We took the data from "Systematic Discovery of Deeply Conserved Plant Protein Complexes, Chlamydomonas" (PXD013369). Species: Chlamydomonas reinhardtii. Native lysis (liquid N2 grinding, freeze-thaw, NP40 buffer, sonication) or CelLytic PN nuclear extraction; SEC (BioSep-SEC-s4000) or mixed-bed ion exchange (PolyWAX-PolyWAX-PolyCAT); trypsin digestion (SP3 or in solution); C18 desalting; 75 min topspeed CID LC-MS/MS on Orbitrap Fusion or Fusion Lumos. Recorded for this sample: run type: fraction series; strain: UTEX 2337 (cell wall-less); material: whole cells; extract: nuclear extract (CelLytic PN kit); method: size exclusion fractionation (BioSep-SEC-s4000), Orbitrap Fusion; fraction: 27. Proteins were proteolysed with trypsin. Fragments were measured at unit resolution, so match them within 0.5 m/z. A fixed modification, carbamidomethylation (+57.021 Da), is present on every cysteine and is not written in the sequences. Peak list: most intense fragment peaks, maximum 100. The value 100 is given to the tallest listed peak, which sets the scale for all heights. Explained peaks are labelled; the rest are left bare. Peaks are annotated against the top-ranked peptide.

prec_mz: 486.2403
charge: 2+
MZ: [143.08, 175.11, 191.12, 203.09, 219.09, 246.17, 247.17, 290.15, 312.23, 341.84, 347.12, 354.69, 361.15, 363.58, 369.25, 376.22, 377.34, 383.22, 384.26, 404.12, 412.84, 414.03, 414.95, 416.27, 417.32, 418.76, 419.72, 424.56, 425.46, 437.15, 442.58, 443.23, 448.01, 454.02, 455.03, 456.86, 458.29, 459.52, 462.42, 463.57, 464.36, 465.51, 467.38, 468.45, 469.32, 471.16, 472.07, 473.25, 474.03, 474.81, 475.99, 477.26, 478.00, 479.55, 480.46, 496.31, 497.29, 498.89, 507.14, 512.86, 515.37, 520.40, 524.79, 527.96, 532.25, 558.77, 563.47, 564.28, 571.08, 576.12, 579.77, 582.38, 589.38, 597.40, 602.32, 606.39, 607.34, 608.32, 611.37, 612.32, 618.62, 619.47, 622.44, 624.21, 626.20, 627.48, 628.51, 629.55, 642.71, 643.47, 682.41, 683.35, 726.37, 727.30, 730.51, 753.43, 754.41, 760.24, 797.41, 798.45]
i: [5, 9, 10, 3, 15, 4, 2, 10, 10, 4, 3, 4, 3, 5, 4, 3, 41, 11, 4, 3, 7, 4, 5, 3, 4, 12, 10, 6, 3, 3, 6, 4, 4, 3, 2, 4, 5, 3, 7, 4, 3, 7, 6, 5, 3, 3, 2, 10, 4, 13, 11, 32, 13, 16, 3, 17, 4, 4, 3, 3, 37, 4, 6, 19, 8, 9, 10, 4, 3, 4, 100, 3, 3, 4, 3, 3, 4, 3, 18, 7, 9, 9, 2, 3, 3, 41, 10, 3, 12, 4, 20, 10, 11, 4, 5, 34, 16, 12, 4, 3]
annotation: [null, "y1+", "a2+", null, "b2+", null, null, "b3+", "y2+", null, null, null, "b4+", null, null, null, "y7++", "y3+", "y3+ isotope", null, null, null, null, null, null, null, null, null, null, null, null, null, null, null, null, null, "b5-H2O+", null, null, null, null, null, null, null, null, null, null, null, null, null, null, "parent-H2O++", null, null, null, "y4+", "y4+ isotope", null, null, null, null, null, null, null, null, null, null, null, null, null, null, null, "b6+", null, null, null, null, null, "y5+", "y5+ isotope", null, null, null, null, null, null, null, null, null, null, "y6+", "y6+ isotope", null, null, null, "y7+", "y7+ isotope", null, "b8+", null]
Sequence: SMAADLAHR
Estimated confidence: 0.99
Molecular formula: C39H66N14O13S
Monoisotopic mass: 970.4654 Da
Precursor error: +0.6 ppm
Explained intensity: 32%
Species: Chlamydomonas reinhardtii
Order not shown by the fragments: S1-M2